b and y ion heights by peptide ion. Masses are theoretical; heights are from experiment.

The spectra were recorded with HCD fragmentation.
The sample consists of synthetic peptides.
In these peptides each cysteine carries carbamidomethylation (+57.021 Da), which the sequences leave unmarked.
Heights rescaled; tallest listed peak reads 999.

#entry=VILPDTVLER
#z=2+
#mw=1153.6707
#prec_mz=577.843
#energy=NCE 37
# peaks
[175.1190:124] <y1>
[213.1598:547] <b2>
[304.1616:20] <y2>
[326.2438:14] <b3>
[415.2243:262] <y7^2>
[417.2456:67] <y3>
[471.7664:18] <y8^2>
[516.3140:51] <y4>
[617.3617:391] <y5>
[732.3887:227] <y6>
[829.4414:999] <y7>
[942.5255:301] <y8>
[1055.6095:18] <y9>

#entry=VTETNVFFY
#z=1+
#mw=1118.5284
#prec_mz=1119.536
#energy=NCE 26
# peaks
[545.2566:728] <b5>
[644.3250:999] <b6>
[791.3934:590] <b7>
[938.4618:522] <b8>

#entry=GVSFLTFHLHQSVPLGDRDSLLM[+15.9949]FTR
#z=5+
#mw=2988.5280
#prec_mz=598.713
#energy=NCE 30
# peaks
[157.0972:281] <b2>
[175.1190:132] <y1>
[244.1292:106] <b3>
[276.1666:65] <y2>
[285.6389:32] <y4^2>
[342.1809:28] <y5^2>
[423.2350:532] <y3>
[504.2816:25] <b5>
[512.9328:283] <y13^3>
[570.2704:401] <y4>
[574.3105:29] <b16^3>
[634.3328:107] <b11^2>
[663.8271:262] <y11^2>
[677.8488:167] <b12^2>
[683.3545:103] <y5>
[720.3692:149] <y12^2>
[727.3830:113] <b13^2>
[746.7198:121] <y19^3>
[768.8956:999] <y13^2>
[769.7342:84] <b21^3>
[795.7426:107] <y20^3>
[807.4289:32] <b22^3>
[818.4298:96] <y14^2>
[829.4252:357] <y21^3>
[861.9458:69] <y15^2>
[867.1198:412] <y22^3>
[925.9751:68] <y16^2>
[994.5046:126] <y17^2>
[1154.5986:78] <y9>

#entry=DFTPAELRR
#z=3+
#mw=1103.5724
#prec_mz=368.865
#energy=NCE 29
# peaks
[175.1190:128] <y1>
[222.6557:128] <y3^2>
[263.1026:96] <b2>
[287.1770:24] <y4^2>
[322.6956:75] <y5^2>
[331.2201:12] <y2>
[364.1503:15] <b3>
[371.2219:999] <y6^2>
[421.7458:542] <y7^2>
[444.3041:34] <y3>
[495.2800:21] <y8^2>
[573.3467:30] <y4>
[644.3839:45] <y5>
[741.4366:11] <y6>

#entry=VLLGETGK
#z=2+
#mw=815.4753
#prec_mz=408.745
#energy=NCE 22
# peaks
[213.1598:364] <b2>
[302.6687:41] <y6^2>
[305.1819:31] <y3>
[491.2460:215] <y5>
[604.3301:999] <y6>
[717.4141:157] <y7>